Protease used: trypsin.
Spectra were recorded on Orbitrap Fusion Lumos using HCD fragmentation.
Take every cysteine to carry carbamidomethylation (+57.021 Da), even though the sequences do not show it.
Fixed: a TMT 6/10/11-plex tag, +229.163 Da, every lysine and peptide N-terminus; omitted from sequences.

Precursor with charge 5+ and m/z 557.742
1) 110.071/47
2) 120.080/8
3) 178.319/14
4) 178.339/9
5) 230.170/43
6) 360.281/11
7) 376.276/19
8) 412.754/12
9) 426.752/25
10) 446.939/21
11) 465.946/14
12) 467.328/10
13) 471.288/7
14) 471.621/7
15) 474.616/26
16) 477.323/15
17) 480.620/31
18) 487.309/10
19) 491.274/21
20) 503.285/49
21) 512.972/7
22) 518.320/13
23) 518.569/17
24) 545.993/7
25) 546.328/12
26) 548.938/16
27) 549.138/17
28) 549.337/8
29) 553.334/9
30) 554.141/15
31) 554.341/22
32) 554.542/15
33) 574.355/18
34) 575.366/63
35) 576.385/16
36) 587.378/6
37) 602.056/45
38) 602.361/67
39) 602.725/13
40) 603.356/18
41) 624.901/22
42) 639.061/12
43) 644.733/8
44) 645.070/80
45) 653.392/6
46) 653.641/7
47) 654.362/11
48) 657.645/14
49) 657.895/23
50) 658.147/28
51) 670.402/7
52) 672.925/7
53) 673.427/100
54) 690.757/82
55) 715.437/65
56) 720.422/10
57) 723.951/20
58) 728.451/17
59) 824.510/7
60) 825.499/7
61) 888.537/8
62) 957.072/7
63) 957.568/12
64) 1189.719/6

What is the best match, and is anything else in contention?
LCVLHEKTPVSEKVTK (prob. 99%)

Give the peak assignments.
110.071: Imm-H, 230.170: whole tag, 376.276: y1, 426.752: b5^2+, 446.939: b7^3+, 467.328: y4^2+, 477.323: y2, 480.620: b8^3+, 487.309: internal EK, 491.274: b6^2+, 503.285: b2, 512.972: b9^3+, 545.993: b10^3+, 546.328: b10^3+ M+1, 554.141: precursor-H2O^5+, 554.341: precursor-NH3^5+, 554.542: precursor-NH3^5+ M+1, 574.355: a3, 575.366: y6^2+, 602.056: y10^3+, 624.901: y7^2+, 645.070: y11^3+, 673.427: y8^2+, 690.757: y12^3+, 715.437: b4, 720.422: b8^2+, 723.951: y9^2+, 728.451: y13^3+

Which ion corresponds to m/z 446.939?
m/z 446.939 is due to b7^3+, that is, the first 7 residues (LCVLHEK), charge 3+.